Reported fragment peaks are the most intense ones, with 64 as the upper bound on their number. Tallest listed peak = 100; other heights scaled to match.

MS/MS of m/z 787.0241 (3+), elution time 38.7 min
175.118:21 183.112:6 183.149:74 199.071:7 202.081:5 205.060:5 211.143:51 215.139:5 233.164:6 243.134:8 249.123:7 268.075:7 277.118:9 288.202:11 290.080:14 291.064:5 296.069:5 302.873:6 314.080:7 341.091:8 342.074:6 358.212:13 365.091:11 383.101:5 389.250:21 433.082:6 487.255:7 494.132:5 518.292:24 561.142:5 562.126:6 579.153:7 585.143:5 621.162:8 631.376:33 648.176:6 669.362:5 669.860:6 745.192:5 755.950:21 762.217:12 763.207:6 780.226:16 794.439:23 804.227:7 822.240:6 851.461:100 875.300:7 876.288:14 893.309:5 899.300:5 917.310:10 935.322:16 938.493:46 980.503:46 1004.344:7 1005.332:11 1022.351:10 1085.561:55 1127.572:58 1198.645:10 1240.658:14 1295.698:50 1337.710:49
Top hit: EC(cam)C(cam)QSNLEPLFEGYIETLR with an M+1 precursor (very weak, 25%)
Measured neutral mass: 2358.050 Da (M+1 peak)
Peak annotations:
175.118 21 y1
183.112 6 unassigned
183.149 74 int(PL-CO)
199.071 7 unassigned
202.081 5 int(SN)
205.060 5 unassigned
211.143 51 int(PL)
215.139 5 int(TL)
233.164 6 unassigned
243.134 8 int(LE)
249.123 7 int(FE-CO)
268.075 7 unassigned
277.118 9 int(FE)
288.202 11 y2
290.080 14 b2
291.064 5 unassigned
296.069 5 unassigned
302.873 6 unassigned
314.080 7 unassigned
341.091 8 unassigned
342.074 6 unassigned
358.212 13 int(PLF)
365.091 11 unassigned
383.101 5 unassigned
389.250 21 y3
433.082 6 unassigned
487.255 7 int(EPLF)
494.132 5 unassigned
518.292 24 y4
561.142 5 b4-NH3
562.126 6 unassigned
579.153 7 unassigned
585.143 5 unassigned
621.162 8 unassigned
631.376 33 y5
648.176 6 b5-NH3
669.362 5 y11++
669.860 6 y11++ isotope
745.192 5 unassigned
755.950 21 unassigned
762.217 12 b6-NH3
763.207 6 unassigned
780.226 16 unassigned
794.439 23 y6
804.227 7 unassigned
822.240 6 unassigned
851.461 100 y7
875.300 7 b7-NH3
876.288 14 unassigned
893.309 5 unassigned
899.300 5 unassigned
917.310 10 unassigned
935.322 16 unassigned
938.493 46 unassigned
980.503 46 y8
1004.344 7 b8-NH3
1005.332 11 unassigned
1022.351 10 unassigned
1085.561 55 unassigned
1127.572 58 y9
1198.645 10 unassigned
1240.658 14 y10
1295.698 50 unassigned
1337.710 49 y11

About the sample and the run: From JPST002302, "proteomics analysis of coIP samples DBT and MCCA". The sample comes from Mus musculus. Sample details: treatment: anti-MCCA antibody pull-down. Digestion: trypsin. The peptide ions were fragmented by HCD; the mass spectrometer was Q Exactive.